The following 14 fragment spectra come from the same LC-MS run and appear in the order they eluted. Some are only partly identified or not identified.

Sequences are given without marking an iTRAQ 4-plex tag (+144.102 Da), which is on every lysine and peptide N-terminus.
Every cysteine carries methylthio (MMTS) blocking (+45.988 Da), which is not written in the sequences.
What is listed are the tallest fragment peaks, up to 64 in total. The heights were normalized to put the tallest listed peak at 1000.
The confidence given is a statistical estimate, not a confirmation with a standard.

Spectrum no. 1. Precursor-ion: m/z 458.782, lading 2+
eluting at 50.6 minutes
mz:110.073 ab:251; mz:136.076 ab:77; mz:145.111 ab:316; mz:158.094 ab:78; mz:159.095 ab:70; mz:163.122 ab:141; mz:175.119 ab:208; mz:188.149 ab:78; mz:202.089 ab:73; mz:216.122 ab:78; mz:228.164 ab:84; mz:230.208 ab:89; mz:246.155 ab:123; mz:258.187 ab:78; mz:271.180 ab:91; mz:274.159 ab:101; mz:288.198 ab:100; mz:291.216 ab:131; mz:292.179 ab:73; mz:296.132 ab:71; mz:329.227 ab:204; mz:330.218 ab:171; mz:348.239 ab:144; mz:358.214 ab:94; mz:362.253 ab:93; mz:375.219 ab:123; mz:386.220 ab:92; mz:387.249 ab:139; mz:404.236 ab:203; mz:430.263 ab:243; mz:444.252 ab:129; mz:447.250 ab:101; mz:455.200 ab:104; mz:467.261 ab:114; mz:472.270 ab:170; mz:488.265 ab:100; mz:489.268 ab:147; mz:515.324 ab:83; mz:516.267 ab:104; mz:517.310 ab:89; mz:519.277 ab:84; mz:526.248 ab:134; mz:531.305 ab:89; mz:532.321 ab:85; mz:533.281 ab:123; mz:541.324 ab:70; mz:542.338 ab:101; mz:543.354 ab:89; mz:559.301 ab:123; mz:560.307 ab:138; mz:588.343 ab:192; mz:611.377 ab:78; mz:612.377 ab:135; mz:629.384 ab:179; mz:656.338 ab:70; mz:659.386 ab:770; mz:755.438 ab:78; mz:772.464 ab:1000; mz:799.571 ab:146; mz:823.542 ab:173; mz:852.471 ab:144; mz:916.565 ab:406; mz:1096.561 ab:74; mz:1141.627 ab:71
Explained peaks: 175.12 -> y1 +R; 288.20 -> y2 +I; 489.27 -> y4 +NS; 588.34 -> y5 +V; 659.39 -> y6 +A; 258.19 -> b1 +I; 329.23 -> b2 +A; 542.34 -> b4 +VN; 629.38 -> b5 +S; 158.09 -> y1-NH3; 271.18 -> y2-NH3; 358.21 -> y3-NH3; 916.57 -> precursor
Best match: IAVNSIR
Estimated probability: 0.90
Monoisotopic mass: 915.5624 Da
Bond coverage: 6 of 6
Taxon: Acidithiobacillus ferrooxidans
Precursor neutral mass: 915.549 Da

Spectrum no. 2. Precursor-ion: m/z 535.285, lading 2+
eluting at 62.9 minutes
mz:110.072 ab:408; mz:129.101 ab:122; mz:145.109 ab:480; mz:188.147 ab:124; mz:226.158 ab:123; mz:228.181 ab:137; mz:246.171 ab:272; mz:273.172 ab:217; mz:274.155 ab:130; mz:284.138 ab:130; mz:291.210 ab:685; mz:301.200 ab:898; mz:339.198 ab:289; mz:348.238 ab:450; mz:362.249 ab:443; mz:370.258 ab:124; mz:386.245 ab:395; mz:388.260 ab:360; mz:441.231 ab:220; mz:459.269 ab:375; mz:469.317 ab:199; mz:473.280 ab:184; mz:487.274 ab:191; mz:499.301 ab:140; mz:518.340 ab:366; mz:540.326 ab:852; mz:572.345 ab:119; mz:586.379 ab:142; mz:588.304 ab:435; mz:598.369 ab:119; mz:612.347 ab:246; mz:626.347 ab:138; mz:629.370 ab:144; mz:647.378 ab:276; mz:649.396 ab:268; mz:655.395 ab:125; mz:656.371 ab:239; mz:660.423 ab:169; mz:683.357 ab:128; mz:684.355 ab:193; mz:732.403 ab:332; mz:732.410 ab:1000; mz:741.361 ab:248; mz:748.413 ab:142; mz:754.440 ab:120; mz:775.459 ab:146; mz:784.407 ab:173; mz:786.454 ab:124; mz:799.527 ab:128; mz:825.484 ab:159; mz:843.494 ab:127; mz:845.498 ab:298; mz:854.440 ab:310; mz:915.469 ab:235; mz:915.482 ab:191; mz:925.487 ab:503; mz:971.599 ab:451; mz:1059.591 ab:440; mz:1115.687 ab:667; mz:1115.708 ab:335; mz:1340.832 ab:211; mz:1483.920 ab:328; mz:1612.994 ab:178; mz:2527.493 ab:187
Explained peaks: 684.36 -> y5; 741.36 -> y6 +G; 854.44 -> y7 +I; 386.25 -> b3 +AIG; 612.35 -> b5 +PE; 441.23 -> y3-NH3; 188.15 -> a1; 145.11 -> whole tag
Best match: AIGPEPWR
Estimated probability: 0.40
Precursor neutral mass: 1068.555 Da

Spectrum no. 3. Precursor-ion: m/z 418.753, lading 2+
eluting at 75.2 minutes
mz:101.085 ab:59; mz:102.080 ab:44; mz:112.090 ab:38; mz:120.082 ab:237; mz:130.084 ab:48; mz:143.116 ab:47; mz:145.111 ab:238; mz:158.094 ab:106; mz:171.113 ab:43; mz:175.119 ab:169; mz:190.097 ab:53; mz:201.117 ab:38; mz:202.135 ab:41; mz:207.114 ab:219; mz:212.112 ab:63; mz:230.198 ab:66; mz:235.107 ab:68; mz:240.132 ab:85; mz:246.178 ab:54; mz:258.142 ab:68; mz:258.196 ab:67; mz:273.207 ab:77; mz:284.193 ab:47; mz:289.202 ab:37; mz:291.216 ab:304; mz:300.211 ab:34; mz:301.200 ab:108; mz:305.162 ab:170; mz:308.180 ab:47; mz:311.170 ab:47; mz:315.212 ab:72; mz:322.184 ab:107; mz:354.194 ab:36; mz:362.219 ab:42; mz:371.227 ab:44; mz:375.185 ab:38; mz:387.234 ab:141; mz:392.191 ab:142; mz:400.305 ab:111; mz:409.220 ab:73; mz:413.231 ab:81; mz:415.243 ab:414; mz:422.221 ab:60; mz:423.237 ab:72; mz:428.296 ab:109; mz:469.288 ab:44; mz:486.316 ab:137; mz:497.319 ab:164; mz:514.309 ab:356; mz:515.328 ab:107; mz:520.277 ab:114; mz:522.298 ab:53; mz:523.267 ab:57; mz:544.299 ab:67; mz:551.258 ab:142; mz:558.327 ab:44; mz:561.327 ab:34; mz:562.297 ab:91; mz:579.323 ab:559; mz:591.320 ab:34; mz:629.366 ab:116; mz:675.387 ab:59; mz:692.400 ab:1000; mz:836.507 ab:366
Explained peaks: none made
Best match: unknown
Precursor neutral mass: 835.491 Da

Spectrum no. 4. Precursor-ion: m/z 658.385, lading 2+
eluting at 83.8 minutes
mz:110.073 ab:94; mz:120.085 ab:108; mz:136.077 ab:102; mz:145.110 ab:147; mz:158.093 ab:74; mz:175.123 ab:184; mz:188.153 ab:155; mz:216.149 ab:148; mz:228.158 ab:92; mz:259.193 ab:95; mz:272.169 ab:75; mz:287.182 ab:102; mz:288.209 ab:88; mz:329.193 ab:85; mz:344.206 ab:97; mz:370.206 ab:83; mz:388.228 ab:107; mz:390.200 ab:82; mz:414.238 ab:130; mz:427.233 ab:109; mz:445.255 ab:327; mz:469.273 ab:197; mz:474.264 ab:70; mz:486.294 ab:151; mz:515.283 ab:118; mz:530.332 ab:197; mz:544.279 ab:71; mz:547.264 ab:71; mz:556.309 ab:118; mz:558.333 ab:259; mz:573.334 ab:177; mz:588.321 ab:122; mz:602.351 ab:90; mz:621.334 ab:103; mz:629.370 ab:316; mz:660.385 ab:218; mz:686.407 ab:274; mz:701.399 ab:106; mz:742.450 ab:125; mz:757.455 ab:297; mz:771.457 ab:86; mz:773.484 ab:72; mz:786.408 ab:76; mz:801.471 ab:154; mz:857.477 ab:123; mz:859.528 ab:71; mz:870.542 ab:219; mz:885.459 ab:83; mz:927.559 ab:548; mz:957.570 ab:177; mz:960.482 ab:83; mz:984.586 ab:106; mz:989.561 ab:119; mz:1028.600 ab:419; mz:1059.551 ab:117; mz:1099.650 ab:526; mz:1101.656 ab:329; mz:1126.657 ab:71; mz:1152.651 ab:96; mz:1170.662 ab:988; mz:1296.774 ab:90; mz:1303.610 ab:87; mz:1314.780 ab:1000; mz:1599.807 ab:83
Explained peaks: 272.17 -> y2 +PR; 216.15 -> b1 +A; 287.18 -> b2 +A; 558.33 -> b5 +IAS; 870.54 -> b7 +RR; 957.57 -> b8 +S; 158.09 -> y1-NH3; 414.24 -> y7-H2O 2+; 188.15 -> a1; 259.19 -> a2; 145.11 -> whole tag
Best match: AAIASRRSSPR
Estimated probability: 0.80
Precursor neutral mass: 1314.755 Da
Likely interfering peptide: AATGLALSPTLR, 2+, precursor 657.89. Ions: 388.23 -> b3; 445.26 -> b4; 573.33 -> y5; 629.37 -> b6; 742.45 -> b7; 757.46 -> y7; 927.56 -> y9; 1028.60 -> y10; 1099.65 -> y11

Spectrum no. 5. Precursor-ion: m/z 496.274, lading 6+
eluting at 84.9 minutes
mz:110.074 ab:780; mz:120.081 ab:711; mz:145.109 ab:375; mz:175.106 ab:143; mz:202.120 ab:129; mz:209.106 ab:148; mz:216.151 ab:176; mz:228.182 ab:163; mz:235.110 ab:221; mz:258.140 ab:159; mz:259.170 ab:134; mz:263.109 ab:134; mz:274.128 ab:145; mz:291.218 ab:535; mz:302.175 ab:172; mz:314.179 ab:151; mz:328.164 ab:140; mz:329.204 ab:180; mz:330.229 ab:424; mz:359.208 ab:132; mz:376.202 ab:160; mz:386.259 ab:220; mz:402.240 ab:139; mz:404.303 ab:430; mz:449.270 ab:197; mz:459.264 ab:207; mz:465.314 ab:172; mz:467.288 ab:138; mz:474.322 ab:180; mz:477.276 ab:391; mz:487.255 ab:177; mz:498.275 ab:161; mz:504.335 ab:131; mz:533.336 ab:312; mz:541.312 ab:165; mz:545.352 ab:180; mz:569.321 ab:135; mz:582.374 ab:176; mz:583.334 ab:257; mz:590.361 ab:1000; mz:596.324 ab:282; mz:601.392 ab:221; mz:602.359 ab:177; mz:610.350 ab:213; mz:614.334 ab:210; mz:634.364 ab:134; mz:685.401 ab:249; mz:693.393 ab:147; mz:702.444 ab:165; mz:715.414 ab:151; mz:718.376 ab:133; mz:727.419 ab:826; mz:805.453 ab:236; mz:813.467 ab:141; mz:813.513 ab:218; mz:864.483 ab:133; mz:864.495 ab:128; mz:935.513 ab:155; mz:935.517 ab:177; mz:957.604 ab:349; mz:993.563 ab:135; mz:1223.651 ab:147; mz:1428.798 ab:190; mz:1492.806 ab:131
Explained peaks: none made
Best match: unknown
Precursor neutral mass: 2971.600 Da

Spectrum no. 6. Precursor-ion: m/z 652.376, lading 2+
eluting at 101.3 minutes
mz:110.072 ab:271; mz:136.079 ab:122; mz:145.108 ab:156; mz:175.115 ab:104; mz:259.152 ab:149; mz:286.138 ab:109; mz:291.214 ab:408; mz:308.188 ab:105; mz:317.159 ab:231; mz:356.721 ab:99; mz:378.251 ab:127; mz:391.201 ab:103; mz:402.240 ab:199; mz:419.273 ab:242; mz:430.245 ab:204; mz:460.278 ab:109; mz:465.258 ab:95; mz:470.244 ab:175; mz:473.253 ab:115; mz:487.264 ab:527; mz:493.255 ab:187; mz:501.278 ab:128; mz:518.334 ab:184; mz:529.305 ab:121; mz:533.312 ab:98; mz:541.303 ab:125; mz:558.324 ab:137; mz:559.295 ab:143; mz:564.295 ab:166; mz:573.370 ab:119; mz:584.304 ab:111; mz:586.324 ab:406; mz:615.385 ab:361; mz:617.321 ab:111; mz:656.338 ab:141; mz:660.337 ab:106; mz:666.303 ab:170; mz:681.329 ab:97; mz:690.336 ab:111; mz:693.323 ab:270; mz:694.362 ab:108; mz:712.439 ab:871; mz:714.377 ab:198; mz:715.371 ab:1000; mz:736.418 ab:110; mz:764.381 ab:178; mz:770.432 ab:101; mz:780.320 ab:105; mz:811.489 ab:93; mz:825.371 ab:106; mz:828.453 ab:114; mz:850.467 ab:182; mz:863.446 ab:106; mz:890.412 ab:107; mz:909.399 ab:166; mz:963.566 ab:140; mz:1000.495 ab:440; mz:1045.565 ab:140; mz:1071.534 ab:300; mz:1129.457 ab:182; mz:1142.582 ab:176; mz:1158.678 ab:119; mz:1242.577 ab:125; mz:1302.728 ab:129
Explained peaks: none made
Best match: unknown
Precursor neutral mass: 1302.737 Da
A peptide near this m/z would explain some peaks: GDLGVEIGDAAVPPVQK, 3+, precursor 651.70. Ions: 291.21 -> y1; 317.16 -> b2; 419.27 -> y2; 430.25 -> b3; 487.26 -> b4; 715.37 -> b6; 828.45 -> b7; 1142.58 -> b11

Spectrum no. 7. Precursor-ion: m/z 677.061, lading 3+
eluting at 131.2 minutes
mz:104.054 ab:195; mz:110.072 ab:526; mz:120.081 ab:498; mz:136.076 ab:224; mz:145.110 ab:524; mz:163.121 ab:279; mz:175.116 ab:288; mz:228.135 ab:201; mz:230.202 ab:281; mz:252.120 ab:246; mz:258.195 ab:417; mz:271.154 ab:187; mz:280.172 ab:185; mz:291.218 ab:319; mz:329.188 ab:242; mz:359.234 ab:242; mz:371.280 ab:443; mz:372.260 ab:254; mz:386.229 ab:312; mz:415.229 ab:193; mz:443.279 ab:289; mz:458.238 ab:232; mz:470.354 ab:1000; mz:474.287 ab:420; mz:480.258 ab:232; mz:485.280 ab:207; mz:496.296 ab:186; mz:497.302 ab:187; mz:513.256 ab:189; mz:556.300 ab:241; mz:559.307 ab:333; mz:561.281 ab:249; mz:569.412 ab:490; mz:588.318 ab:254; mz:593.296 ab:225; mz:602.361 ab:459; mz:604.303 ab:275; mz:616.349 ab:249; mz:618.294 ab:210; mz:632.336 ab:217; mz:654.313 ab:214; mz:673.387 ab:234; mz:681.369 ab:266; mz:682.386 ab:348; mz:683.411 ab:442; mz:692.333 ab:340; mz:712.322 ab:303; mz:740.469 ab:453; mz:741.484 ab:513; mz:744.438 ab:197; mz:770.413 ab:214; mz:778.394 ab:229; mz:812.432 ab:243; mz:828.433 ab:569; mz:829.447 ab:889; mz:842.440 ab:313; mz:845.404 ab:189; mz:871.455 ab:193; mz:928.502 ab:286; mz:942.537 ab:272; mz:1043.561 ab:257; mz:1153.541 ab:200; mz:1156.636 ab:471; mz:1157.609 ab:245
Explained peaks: none made
Best match: unassigned
Precursor neutral mass: 2028.161 Da

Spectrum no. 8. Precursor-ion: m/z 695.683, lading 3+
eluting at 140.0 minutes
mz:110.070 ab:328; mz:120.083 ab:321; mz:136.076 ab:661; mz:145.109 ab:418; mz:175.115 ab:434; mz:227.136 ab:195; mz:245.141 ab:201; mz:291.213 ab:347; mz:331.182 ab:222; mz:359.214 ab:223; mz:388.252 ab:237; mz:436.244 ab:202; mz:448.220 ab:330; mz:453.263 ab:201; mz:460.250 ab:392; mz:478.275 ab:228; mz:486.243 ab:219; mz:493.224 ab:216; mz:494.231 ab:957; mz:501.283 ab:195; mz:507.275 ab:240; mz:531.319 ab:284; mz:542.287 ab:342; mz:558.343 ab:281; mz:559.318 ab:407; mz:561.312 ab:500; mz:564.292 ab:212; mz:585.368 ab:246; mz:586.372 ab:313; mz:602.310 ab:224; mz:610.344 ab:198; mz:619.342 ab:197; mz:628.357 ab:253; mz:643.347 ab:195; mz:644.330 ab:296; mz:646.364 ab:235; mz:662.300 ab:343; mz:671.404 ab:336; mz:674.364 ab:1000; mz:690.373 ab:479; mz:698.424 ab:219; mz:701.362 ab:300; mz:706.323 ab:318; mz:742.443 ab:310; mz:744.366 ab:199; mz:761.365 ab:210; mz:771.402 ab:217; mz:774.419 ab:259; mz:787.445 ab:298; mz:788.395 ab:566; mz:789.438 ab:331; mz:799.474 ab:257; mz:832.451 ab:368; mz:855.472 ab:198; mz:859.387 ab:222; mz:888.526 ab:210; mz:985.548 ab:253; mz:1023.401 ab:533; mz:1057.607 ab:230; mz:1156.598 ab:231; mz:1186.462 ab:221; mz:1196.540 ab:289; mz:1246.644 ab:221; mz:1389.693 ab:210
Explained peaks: 175.12 -> y1 +R; 245.14 -> y4 2+ +LSN; 674.36 -> y6 +QG; 771.40 -> y7 +P; 855.47 -> b13 2+; 110.07 -> imm(H); 145.11 -> whole tag
Best match: LCHKALEQGPQGLSNR
Estimated probability: 0.15
Competing matches: ILGMDYEDDVVETALTR isolated at M+1 (confidence 0.10)
The fragments do not clearly separate these candidates.
Precursor neutral mass: 2084.027 Da

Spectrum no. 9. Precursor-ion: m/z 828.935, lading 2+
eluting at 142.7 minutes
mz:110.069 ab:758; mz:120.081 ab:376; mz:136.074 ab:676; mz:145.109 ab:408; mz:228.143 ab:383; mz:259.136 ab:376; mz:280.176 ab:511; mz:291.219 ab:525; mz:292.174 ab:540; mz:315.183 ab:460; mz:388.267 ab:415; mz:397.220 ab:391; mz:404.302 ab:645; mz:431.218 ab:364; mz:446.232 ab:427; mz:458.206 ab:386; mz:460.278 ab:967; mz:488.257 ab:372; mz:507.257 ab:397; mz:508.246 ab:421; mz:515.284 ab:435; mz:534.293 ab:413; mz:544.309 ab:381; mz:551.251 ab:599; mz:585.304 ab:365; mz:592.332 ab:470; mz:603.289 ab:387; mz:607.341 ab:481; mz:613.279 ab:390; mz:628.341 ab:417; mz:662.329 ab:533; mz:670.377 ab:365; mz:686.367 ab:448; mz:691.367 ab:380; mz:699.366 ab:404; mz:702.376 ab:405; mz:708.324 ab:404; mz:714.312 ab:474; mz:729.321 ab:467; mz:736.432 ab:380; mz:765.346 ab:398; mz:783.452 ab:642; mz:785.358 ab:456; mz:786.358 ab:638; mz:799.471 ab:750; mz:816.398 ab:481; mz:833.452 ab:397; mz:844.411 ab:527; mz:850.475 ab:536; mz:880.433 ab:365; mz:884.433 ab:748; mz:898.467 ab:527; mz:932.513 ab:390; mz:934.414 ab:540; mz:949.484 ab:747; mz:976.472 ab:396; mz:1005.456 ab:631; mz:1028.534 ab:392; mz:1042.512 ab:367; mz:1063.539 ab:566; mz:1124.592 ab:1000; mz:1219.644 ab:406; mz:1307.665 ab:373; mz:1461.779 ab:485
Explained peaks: none made
Best match: no reliable match
Precursor neutral mass: 1655.855 Da

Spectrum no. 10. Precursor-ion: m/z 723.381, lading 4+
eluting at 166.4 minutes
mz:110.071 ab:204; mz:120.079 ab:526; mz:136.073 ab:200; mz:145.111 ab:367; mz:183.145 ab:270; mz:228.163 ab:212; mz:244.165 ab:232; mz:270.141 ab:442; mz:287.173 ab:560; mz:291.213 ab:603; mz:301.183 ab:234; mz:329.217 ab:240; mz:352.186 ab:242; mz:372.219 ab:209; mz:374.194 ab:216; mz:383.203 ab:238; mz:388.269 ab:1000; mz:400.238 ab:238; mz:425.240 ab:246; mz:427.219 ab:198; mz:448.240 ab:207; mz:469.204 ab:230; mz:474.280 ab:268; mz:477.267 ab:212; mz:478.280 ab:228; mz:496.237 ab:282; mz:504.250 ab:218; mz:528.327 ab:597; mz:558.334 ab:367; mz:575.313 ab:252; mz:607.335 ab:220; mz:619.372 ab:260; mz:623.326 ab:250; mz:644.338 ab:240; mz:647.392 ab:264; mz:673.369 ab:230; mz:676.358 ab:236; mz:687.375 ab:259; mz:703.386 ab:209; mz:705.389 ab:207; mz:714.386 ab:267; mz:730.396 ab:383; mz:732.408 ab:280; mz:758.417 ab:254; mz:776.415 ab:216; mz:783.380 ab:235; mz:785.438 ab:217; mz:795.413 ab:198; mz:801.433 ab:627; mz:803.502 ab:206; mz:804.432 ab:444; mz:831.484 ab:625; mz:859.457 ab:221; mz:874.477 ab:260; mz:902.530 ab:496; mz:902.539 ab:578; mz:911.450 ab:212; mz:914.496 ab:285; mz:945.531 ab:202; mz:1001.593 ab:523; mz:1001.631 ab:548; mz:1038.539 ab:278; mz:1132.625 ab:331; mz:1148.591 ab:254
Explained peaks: none made
Best match: unassigned
Precursor neutral mass: 2889.495 Da

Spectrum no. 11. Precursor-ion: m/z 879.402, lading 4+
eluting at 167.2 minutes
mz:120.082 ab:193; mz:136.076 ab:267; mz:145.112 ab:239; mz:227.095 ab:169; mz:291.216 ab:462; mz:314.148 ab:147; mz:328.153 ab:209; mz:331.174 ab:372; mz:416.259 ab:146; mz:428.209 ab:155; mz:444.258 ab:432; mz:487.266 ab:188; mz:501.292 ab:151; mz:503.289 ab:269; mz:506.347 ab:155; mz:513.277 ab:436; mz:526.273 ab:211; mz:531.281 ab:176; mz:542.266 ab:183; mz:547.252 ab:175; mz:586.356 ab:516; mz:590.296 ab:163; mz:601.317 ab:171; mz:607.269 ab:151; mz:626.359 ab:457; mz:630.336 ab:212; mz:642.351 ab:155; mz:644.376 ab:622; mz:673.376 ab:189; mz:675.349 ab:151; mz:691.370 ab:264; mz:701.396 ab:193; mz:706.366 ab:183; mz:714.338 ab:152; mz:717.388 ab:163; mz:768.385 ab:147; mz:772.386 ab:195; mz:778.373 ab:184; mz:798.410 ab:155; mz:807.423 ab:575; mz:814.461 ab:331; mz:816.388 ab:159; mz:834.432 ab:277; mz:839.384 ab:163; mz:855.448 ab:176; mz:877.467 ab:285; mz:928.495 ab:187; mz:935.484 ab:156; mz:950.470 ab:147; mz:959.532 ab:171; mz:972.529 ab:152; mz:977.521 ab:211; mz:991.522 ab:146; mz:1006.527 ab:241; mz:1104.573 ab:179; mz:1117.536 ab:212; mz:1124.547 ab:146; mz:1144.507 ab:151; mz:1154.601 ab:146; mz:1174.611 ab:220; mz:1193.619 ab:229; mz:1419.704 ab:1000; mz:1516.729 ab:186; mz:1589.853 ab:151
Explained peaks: none made
Best match: unknown
Precursor neutral mass: 3513.579 Da

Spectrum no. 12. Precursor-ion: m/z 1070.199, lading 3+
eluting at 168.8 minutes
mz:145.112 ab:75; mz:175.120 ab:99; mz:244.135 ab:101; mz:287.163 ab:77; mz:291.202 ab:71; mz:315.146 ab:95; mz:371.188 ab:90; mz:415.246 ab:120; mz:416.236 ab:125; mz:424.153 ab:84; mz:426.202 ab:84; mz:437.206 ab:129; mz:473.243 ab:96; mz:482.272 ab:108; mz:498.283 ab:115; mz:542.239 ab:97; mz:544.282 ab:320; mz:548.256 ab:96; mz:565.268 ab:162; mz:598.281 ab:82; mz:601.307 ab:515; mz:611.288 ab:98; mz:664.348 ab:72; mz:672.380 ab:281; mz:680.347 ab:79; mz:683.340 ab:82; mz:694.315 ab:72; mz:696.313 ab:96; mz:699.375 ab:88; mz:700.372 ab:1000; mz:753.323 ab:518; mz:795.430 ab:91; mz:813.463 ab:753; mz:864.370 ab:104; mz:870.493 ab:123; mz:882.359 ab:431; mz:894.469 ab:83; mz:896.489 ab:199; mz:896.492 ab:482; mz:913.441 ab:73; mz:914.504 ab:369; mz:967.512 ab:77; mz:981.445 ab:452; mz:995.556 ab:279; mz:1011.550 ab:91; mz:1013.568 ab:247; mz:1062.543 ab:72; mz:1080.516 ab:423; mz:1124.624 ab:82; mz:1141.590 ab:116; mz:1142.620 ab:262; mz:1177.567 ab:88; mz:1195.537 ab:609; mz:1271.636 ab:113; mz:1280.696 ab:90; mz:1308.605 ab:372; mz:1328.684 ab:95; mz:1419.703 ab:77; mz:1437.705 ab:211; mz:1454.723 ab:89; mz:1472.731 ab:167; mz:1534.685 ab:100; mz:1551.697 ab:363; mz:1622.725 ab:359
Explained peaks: none made
Best match: no peptide assigned
Precursor neutral mass: 3207.575 Da

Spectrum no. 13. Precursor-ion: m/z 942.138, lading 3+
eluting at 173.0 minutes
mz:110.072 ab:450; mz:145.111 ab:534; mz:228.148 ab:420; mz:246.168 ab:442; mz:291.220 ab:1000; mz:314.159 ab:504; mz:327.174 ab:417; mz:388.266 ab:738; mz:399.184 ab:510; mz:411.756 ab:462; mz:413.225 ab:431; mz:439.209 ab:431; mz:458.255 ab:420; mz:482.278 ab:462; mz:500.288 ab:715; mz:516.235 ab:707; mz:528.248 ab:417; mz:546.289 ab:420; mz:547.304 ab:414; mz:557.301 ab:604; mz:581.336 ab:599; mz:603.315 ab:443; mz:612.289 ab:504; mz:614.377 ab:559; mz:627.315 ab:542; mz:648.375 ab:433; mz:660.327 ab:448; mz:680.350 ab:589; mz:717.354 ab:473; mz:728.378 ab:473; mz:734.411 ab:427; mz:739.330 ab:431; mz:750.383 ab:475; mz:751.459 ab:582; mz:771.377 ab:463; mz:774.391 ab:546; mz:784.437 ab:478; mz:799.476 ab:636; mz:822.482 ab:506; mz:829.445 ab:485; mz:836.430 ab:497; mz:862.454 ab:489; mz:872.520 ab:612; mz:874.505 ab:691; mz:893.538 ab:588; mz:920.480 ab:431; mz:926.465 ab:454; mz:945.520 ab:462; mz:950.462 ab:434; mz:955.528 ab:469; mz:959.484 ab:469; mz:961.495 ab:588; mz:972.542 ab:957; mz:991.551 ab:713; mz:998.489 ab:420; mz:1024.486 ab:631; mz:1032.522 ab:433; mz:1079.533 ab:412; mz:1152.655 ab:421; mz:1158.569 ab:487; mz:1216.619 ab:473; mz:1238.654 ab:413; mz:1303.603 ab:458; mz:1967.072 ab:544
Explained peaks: none made
Best match: unknown
Precursor neutral mass: 2823.392 Da

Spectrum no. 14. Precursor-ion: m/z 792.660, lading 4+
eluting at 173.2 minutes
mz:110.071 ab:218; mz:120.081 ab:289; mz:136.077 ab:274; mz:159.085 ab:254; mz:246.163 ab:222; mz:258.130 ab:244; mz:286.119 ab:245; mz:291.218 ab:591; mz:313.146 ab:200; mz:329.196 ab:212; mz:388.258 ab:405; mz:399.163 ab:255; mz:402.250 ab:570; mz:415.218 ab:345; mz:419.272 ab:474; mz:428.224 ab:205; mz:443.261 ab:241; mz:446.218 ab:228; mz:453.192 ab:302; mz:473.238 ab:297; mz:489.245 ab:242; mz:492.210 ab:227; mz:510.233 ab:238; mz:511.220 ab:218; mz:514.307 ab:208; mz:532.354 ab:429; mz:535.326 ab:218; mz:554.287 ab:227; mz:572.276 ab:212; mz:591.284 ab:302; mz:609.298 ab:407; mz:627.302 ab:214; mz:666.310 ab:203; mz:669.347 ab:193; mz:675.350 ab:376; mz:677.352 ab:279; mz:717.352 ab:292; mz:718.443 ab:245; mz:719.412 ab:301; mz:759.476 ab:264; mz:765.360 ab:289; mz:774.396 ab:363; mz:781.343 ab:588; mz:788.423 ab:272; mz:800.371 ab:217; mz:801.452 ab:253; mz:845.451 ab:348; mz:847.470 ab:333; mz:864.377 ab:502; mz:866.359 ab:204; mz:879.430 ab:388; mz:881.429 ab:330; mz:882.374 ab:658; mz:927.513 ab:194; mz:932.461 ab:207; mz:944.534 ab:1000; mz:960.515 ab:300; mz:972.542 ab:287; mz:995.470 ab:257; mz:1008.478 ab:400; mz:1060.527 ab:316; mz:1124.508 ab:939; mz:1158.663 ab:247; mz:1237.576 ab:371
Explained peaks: 291.22 -> y1 +K; 554.29 -> y8 2+; 329.20 -> b5 2+; 514.31 -> b9 2+; 402.25 -> y2-H2O; 788.42 -> precursor-NH3 4+; 120.08 -> imm(F)
Best match: DGRLALSGIVTFGTEAQSIINDM(ox)TPEK
Estimated probability: 0.35
Competing matches: TAWPAEGLDDAQSRSINERAHANIQK isolated at M+1 (confidence 0.15)
The fragments do not clearly separate these candidates.
Precursor neutral mass: 3166.611 Da
Likely interfering peptide: MM(ox)SVGDTLELLSTDAGSAADVPEWIQK, 4+, precursor 792.90. Ions: 419.27 -> y2; 532.35 -> y3; 666.31 -> b5; 944.53 -> y6; 995.47 -> b8; 1124.51 -> b9

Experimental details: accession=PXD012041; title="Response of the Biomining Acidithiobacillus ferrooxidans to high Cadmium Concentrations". Sample species: Acidithiobacillus ferrooxidans ATCC 53993. Sample details: strain: ATCC 53993; material: cells; itraq mix: control (114), adapted to 100 mM CdSO4 (115), 60 min shock in 75 mM CdSO4 (116). Enzymatic digestion was performed using trypsin. Recorded on TripleTOF 5600.